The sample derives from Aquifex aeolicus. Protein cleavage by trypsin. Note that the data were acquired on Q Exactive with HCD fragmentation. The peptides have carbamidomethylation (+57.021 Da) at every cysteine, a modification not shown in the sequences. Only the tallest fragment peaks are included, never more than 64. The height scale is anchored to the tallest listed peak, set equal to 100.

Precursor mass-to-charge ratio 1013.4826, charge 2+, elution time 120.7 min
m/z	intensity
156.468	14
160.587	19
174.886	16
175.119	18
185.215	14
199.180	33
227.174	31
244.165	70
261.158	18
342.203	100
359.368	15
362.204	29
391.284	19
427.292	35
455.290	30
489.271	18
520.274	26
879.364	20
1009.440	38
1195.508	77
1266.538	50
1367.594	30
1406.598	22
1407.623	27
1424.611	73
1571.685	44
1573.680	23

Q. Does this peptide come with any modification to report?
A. None.

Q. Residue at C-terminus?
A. That is lysine (K).

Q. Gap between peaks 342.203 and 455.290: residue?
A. The gap is 113.087, which matches leucine or isoleucine (L/I), residue mass 113.084.

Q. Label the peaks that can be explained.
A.
- 362.204: y4
- 520.274: y6
- 1009.440: y11
- 1195.508: y13
- 1266.538: y14
- 1367.594: y15
- 1424.611: y16
- 1571.685: y17
- 227.174: b2
- 342.203: b3
- 455.290: b4
- 1406.598: y16-H2O
- 199.180: a2
- 427.292: a4
- 261.158: internal-IF
- 489.271: internal-IDIF

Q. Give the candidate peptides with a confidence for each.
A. LIDIFGTAGEGSEESSASAGK [99%]

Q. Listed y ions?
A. y4, y6, y11, y13, y14, y15, y16 and y17.

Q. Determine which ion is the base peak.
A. mz=342.203; ion=b3; description=the first 3 residues (LID), charge 1+